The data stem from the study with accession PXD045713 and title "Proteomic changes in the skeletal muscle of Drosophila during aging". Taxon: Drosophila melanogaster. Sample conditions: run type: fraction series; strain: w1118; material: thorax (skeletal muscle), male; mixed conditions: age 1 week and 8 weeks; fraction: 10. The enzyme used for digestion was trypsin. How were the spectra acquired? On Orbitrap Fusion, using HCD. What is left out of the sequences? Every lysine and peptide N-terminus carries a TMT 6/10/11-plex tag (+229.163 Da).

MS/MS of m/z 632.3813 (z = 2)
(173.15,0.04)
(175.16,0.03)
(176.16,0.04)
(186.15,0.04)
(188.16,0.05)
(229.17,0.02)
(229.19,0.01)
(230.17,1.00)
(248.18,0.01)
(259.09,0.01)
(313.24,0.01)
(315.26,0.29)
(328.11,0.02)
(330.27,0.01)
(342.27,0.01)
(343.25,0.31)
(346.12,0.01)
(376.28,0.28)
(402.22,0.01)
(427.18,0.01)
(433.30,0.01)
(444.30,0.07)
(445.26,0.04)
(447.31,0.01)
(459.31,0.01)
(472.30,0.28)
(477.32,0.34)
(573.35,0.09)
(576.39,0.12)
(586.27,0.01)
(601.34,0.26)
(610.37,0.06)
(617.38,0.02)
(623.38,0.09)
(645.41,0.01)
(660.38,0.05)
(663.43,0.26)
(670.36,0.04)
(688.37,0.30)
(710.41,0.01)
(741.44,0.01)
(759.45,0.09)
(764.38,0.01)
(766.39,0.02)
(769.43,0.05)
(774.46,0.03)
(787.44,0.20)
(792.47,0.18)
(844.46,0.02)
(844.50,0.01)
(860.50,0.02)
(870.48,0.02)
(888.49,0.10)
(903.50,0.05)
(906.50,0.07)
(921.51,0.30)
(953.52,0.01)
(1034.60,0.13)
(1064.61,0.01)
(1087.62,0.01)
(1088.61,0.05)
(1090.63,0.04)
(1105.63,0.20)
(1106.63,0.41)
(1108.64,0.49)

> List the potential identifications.
1. IEESVTK (99%)

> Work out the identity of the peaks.
376.28 [y1] | 477.32 [y2] | 576.39 [y3] | 663.43 [y4] | 792.47 [y5] | 921.51 [y6] | 343.25 [b1] | 472.30 [b2] | 601.34 [b3] | 688.37 [b4] | 787.44 [b5] | 888.49 [b6] | 459.31 [y2-H2O] | 645.41 [y4-H2O] | 774.46 [y5-H2O] | 903.50 [y6-H2O] | 670.36 [b4-H2O] | 769.43 [b5-H2O] | 870.48 [b6-H2O] | 315.26 [a1] | 444.30 [a2] | 573.35 [a3] | 660.38 [a4] | 759.45 [a5] | 860.50 [a6] | 623.38 [precursor-H2O++] | 259.09 [internal EE] | 328.11 [internal EES-H2O] | 346.12 [internal EES] | 230.17 [cleaved tag]